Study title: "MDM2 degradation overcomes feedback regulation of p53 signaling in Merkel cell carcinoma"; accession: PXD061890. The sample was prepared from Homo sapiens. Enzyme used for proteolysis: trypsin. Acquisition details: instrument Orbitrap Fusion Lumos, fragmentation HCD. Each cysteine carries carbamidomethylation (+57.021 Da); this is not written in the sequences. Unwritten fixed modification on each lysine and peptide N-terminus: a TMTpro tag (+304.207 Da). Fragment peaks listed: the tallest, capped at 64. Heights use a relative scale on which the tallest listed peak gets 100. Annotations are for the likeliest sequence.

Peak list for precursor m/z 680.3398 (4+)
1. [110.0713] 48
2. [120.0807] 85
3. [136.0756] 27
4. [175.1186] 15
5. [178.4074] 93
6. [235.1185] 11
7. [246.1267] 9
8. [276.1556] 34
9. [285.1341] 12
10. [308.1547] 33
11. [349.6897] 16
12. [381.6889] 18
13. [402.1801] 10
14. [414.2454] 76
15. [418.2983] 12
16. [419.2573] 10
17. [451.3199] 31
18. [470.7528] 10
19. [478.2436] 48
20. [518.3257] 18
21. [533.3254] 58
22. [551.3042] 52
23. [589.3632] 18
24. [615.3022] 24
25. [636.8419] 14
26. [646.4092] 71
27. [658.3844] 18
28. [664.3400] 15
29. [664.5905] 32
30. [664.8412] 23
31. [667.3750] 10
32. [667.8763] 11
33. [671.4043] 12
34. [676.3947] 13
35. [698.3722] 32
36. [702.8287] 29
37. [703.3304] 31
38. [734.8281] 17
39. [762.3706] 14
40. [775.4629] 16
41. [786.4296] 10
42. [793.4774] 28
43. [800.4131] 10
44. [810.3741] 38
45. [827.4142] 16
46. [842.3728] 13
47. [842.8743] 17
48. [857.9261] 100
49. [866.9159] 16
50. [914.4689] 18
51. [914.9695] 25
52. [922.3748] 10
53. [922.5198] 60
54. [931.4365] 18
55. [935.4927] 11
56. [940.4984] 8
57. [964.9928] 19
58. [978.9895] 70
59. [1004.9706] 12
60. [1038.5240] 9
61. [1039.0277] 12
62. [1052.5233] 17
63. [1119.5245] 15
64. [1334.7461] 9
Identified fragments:
110.0713  H immonium
120.0807  F immonium
175.1186  y1
276.1556  y5-CH4SO^2
308.1547  y5^2
349.6897  y6-CH4SO^2
381.6889  y6^2
414.2454  y4-CH4SO
418.2983  b1
478.2436  y4
533.3254  b2
551.3042  y5-CH4SO
615.3022  y5
646.4092  b3
664.3400  prec-CH4SO^4
664.5905  prec-CH4SO^4 M+1
664.8412  prec-CH4SO^4 M+2
698.3722  y6-CH4SO
702.8287  y12-CH4SO^2
703.3304  y12-CH4SO^2 M+1
734.8281  y12^2
762.3706  y6
775.4629  b4-H2O
793.4774  b4
810.3741  y14-CH4SO^2
827.4142  y7-CH4SO
842.3728  y14^2
842.8743  y14^2 M+1
922.5198  b5
940.4984  y8-CH4SO
1119.5245  y9
Top candidate: LDLFEISQPTEDLEFHGVM[+15.9949]R and a sodium ion in place of a proton (+21.982 Da), position not fixed by the fragments
Estimated probability: 0.90
Protein match: Afadin (AFDN, P55196) | Position in protein: 25-44 | Species: Homo sapiens